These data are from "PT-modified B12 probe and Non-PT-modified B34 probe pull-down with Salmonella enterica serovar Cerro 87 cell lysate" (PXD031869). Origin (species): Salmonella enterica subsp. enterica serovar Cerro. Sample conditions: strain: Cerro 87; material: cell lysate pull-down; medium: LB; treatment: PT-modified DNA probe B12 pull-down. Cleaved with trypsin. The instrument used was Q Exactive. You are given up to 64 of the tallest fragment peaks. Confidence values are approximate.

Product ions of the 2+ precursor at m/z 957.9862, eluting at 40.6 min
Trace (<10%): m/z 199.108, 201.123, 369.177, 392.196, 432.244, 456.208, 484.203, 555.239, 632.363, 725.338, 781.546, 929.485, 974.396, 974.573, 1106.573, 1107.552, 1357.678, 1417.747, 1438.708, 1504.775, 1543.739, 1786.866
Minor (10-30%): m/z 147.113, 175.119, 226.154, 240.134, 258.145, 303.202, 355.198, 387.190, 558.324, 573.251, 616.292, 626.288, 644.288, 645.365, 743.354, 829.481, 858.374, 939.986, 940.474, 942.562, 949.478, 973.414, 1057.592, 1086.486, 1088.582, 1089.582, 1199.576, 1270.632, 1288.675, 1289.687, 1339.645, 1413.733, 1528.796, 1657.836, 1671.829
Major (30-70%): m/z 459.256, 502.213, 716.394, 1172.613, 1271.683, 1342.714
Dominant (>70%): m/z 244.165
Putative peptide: KEEDAAVDDLLASVSQPK (near certain)
PTMs: none
Calculated mass: 1913.9582 Da
Bond coverage: 17 of 17
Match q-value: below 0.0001
Residues the ladder does not order: none
Fragment ions: 244.165 y2, 1172.613 y11, 1271.683 y12, 459.256 y4, 716.394 y7, 1342.714 y13, 502.213 b4, 644.288 b6, 743.354 b7, 240.134 b2-H2O, 1086.486 b10, 1413.733 y14, 645.365 y6, 1199.576 b11, 858.374 b8, 226.154 y2-H2O, 355.198 y3-NH3, 1057.592 y10, 829.481 y8, 147.113 y1, 387.190 b3, 573.251 b5, 949.478 prec-NH3^2, 973.414 b9, 258.145 b2, 1657.836 y16, 1270.632 b12, 942.562 y9, 1671.829 b16, 558.324 y5, 1339.645 b13-H2O, 626.288 b6-H2O, 1528.796 y15, 616.292 a6, 1786.866 y17, 369.177 b3-H2O, 1438.708 b14-H2O, 555.239 b5-H2O, 725.338 b7-H2O, 484.203 b4-H2O, 1543.739 b15